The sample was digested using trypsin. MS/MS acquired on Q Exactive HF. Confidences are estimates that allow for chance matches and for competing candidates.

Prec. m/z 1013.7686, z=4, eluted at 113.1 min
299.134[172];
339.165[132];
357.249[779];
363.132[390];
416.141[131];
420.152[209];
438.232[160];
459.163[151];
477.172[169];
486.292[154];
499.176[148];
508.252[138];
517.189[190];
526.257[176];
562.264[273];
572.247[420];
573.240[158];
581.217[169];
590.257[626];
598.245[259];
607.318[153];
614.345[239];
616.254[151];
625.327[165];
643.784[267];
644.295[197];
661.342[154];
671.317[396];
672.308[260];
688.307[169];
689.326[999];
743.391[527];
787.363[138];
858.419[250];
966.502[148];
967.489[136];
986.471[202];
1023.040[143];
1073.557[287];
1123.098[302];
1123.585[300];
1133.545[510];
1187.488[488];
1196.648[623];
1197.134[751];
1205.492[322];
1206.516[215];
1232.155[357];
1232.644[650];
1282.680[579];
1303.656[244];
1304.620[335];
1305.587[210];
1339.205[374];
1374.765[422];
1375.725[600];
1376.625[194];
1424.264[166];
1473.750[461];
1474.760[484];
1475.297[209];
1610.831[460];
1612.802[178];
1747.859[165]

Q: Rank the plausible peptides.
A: SM(ox)QGGLVGNDETVALTAFVTIALHHGLAVFQDEGAEPLK
Estimated confidence: very high, 99%

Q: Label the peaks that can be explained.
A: y3 = 357.249, y4 = 486.292, y6 = 614.345, y7 = 743.391, y8 = 858.419, y9 = 986.471, y10 = 1133.545, y12 = 1303.656, y14 = 1473.750, y15 = 1610.831, y16 = 1747.859, y18^2+ = 966.502, y19^2+ = 1023.040, y20^2+ = 1073.557, y21^2+ = 1123.098, y22^2+ = 1196.648, y23^2+ = 1232.155, y24^2+ = 1282.680, y25^2+ = 1339.205, y27^2+ = 1424.264, b3 = 363.132, b4 = 420.152, b5 = 477.172, b6 = 590.257, b7 = 689.326, b12 = 1205.492, b3-CH4SO = 299.134, b5-H2O = 459.163, b6-CH4SO = 526.257, b6-H2O = 572.247, b6-NH3 = 573.240, b7-CH4SO = 625.327, b7-H2O = 671.317, b7-NH3 = 672.308, b12-H2O = 1187.488, a6 = 562.264, internal-GNDE = 416.141, y14 isotope = 1474.760

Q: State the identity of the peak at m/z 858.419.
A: The ion y8 accounts for m/z 858.419: the last 8 residues (DEGAEPLK), charge 1+.